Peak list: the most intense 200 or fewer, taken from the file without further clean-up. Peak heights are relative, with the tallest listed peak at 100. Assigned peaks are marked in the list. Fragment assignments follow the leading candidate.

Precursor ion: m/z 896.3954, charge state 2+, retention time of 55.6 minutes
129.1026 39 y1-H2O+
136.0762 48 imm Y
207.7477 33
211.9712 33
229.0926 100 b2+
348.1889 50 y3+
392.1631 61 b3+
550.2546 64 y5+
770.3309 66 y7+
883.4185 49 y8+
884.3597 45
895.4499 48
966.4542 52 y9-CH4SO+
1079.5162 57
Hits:
* NNYQEIM[+15.9949]LGYSDSNK (prob. 90%)
Molecular formula: C75H114N20O29S
Monoisotopic mass: 1790.7781 Da
Mass error: -1.0 ppm
Matched intensity: 71%
Precursor neutral mass: 1790.776 Da
Residues whose order the peaks leave open: Q4-M7, G9-Y10, S11-D12, S13-K15

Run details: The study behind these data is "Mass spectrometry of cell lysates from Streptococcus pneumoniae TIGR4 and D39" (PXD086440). The study covers Streptococcus pneumoniae TIGR4 and Streptococcus pneumoniae D39. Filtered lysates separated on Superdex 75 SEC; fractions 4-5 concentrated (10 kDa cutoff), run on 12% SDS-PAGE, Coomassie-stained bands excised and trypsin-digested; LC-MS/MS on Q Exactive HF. Experimental condition: strain: TIGR4; genotype: wild type; material: cell lysate; extract: size-exclusion fractions 4-5, >10 kDa, SDS-PAGE band. Proteolysis was carried out with trypsin. Acquisition was done on Q Exactive HF.